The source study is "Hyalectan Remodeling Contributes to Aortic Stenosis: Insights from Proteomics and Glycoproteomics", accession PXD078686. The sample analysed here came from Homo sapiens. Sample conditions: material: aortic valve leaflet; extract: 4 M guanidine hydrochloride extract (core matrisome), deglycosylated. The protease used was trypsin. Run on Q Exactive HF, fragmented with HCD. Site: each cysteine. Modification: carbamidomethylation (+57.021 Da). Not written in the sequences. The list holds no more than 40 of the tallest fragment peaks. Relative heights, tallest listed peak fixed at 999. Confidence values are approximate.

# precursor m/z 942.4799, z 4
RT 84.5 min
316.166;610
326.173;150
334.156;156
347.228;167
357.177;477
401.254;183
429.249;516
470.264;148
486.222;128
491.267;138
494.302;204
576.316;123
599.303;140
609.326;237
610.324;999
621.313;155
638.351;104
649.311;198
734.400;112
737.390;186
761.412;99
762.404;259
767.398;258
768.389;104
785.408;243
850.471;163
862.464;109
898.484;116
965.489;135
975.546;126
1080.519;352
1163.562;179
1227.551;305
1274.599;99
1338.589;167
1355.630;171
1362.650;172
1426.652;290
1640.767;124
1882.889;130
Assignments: y3 (347.228), y4 (494.302), y5 (609.326), y6 (737.390), y7 (850.471), y8 (965.489), y9 (1080.519), y10 (1227.551), y11 (1355.630), y12 (1426.652), y14 (1640.767), y16 (1882.889), b3 (357.177), b4 (470.264), b5 (599.303), b7 (785.408), b8 (898.484), y10-CH4SO (1163.562), y11-NH3 (1338.589), y12-CH4SO (1362.650), b7-H2O (767.398), b7-NH3 (768.389), internal DQIE (486.222)
ID: LDQIESVITATSANTQLVLETLAQM[+15.9949]DDLQDFLSK (confidence 0.99)
PTMs: oxidation on M25 | Cleavages seen: 17 of 33 | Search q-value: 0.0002 | Protein: Inter-alpha-trypsin inhibitor heavy chain H2 (ITIH2, P19823) | Protein positions: 538-571